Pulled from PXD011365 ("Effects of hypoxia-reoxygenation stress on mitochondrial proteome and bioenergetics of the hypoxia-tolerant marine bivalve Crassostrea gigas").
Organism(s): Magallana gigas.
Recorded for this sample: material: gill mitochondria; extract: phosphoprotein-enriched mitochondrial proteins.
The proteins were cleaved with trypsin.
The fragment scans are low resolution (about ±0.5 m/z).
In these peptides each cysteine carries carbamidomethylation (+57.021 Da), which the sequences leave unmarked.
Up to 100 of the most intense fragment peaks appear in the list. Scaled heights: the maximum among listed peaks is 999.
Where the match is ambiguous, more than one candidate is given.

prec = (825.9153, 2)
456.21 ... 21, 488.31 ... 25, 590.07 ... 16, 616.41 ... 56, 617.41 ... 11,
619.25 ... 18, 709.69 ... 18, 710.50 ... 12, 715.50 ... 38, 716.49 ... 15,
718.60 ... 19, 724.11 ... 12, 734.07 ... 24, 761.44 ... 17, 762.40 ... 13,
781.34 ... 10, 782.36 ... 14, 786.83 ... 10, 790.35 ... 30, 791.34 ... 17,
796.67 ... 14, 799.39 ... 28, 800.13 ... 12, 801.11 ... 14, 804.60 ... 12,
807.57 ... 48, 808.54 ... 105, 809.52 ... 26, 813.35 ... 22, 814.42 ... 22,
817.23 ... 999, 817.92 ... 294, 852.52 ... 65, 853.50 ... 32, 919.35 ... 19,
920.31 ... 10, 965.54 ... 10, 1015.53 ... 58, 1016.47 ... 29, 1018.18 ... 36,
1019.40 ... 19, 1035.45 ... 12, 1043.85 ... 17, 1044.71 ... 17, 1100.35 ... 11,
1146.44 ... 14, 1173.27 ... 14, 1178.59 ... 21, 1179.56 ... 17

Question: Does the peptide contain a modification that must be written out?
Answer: No, nothing to report.

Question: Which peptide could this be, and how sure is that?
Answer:
1. QSQEYYHVQSLIR (confident)

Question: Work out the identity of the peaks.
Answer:
ion	m/z
parent-H2O++	817.23
y7	852.52
y8	1015.53
y5	616.41
y6	715.50
y7 M+1	853.50
y8 M+1	1016.47
b6	799.39
y4	488.31
b4-NH3	456.21
y9	1178.59
y9 M+1	1179.56
y6 M+1	716.49
y5 M+1	617.41

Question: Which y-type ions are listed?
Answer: y4, y5, y6, y7, y8 and y9.

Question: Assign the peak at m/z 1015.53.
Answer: mz=1015.53; ion=y8; description=the last 8 residues (YHVQSLIR), charge 1+